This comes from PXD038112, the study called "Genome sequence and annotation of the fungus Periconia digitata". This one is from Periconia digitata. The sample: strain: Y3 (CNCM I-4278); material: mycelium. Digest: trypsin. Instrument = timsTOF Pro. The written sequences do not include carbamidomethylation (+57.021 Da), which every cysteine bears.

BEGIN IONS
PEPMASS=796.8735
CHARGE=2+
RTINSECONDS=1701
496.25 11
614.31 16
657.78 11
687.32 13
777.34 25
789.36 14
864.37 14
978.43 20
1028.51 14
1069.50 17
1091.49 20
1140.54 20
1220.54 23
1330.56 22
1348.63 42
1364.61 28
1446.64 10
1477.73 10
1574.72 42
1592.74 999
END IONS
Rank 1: DLSHAYEVLSDSEK
Match confidence: 0.90
Modified residues: none | Formula: C68H105N17O27 | Precursor error: -2.6 ppm | Bond coverage: 7 of 13 | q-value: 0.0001 | Protein match: Uncharacterized protein (PDIGIT_LOCUS2199, A0A9W4U3C0) | Protein positions: 50-63 | Precursor neutral mass: 1591.732 Da | Order not fixed by the main ion series: S3-H4, E7-L9, S10-E13
What each peak is: precursor at 1592.74, y12 at 1364.61, y10 at 1140.54, y9 at 1069.50, b9 at 1028.51, b6 at 687.32, b13 at 1446.64, y13 at 1477.73